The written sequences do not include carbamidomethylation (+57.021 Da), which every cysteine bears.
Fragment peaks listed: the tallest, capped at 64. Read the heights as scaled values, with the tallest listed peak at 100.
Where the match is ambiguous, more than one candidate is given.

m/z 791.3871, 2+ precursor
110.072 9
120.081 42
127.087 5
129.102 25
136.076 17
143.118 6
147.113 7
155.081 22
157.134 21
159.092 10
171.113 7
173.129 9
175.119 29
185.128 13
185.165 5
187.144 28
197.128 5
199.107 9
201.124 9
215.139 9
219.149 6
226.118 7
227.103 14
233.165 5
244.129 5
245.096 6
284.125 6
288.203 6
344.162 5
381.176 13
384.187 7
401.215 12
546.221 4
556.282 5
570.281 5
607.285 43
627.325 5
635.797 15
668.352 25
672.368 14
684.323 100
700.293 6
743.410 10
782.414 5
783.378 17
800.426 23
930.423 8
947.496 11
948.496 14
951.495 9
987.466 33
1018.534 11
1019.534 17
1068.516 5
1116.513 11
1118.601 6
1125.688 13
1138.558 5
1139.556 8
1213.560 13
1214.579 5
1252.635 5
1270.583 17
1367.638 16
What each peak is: {"120.08": "F immonium", "127.09": "PG-28 internal", "155.08": "PG internal", "175.12": "y1", "187.14": "a2", "197.13": "b2-18", "199.11": "PE-28 internal", "215.14": "b2", "227.10": "PE internal", "284.13": "GPE internal", "381.18": "PGPE internal", "546.22": "PEGFD internal", "607.29": "y11^2", "635.80": "y12^2", "668.35": "y6", "684.32": "y13^2", "783.38": "y7", "987.47": "y9", "1116.51": "y10", "1213.56": "y11", "1270.58": "y12", "1367.64": "y13"}
Likeliest peptide: TLPGPEGFDGFFAAR [0.99]
Modifications: none | Calculated mass: 1580.7623 Da | Mass error: -1.7 ppm | Explained intensity: 56% | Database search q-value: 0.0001 | Protein: 16S rRNA (cytosine(967)-C(5))-methyltransferase (rsmB, Q1DCG5) | Stretches of unproven order: T1-L2, G7-F8, G10-A14
Likely also present: ALDDKPWSGPALVAFGAGTLPER (3+, m/z 790.08): b2 185.13, y3 401.22, y6 672.37, y8 800.43, y9 947.50, y10 1018.53, b11 1138.56

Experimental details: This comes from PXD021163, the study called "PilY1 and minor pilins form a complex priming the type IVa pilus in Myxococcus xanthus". Organism(s): Myxococcus xanthus DK 1622. Recorded for this sample: strain: DK1622 derivative. Peptides were generated by digestion with trypsin. For these measurements the instrument was Q Exactive.